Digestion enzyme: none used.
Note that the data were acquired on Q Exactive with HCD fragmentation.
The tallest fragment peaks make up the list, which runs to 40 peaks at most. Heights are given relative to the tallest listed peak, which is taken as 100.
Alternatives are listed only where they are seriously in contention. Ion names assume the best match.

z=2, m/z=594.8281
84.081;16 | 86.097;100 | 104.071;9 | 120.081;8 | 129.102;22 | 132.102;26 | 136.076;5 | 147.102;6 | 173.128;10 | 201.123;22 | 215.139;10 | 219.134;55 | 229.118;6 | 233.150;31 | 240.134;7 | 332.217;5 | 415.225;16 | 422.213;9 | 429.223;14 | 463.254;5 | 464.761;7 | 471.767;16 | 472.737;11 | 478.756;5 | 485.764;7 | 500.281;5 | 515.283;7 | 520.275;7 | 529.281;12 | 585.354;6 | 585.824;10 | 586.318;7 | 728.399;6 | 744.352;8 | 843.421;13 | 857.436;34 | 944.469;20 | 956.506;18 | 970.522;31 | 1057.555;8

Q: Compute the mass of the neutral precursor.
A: The neutral mass is 1187.642 Da, from (m/z − 1.00728) × 2.

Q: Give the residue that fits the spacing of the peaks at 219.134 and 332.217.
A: That is a gap of 113.083, so it matches leucine or isoleucine (L/I) (residue mass 113.084).

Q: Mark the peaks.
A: y(1) +L 132.102; y(2) +S 219.134; y(3) +L 332.217; b(4) 500.281; b(6) +DE 744.352; b(7) +I 857.436; b(7)++ 429.223; b(8) +L 970.522; b(8)++ 485.764; b(9) +S 1057.555; b(9)++ 529.281; y(2)-H2O 201.123; b(2)-H2O 240.134; b(9)-H2O++ 520.275; p-H2O++ 585.824; p-NH3++ 586.318; imm(K-NH3) 84.081; imm(L/I) 86.097

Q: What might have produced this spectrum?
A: KEKNDEILSL
Match confidence: secure

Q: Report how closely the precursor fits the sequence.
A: We calculate m/z 594.8272, so the error is +1.6 ppm.

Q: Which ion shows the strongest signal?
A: Peak m/z 86.097 -> imm(L/I): the immonium ion of leucine or isoleucine.

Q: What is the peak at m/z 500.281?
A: m/z 500.281 is identified as b(4), representing the first 4 residues (KEKN), charge 1+.

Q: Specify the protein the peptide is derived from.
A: Hyaluronan mediated motility receptor (HMMR, O75330), residues 262 to 271.